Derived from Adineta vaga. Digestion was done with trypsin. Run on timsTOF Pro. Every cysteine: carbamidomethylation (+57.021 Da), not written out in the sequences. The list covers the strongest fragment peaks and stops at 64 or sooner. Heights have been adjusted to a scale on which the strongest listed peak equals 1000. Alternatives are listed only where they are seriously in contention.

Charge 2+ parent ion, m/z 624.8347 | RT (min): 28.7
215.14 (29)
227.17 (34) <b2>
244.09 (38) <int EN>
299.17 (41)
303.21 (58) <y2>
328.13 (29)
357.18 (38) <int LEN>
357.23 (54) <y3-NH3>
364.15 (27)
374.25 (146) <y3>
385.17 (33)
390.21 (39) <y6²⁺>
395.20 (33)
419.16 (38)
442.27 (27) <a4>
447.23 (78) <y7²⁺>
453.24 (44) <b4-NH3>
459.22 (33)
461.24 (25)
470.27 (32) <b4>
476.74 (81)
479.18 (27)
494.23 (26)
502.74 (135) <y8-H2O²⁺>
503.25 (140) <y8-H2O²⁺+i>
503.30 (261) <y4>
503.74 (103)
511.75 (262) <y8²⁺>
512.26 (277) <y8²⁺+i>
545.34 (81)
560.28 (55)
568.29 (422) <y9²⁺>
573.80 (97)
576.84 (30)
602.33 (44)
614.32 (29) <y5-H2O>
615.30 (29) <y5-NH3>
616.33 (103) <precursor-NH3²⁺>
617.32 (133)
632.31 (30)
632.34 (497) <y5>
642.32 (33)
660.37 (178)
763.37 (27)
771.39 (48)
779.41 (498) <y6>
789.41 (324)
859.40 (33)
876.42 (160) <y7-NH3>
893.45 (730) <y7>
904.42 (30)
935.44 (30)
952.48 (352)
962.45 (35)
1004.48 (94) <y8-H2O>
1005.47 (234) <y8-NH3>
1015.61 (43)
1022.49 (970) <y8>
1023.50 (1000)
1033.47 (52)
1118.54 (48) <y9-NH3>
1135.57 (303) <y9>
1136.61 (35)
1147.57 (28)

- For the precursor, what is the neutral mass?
  A neutral mass of 1247.655 Da follows from (m/z − 1.00728) × 2.

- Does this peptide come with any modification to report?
  Negative.

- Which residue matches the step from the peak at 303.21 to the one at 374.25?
  The residue matching the gap of 71.04 is alanine (A), residue mass 71.04.

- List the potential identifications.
  ILENFEEAKR
ID confidence: confident, 99%
Lower-ranked matches: none

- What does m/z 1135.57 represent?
  The peak at m/z 1135.57 is the ion y9, which here means the last 9 residues (LENFEEAKR), charge 1+.

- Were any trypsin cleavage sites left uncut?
  The peptide has 1, after K9.

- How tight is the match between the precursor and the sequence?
  Against the calculated m/z of 624.8328, the error is +3.1 ppm.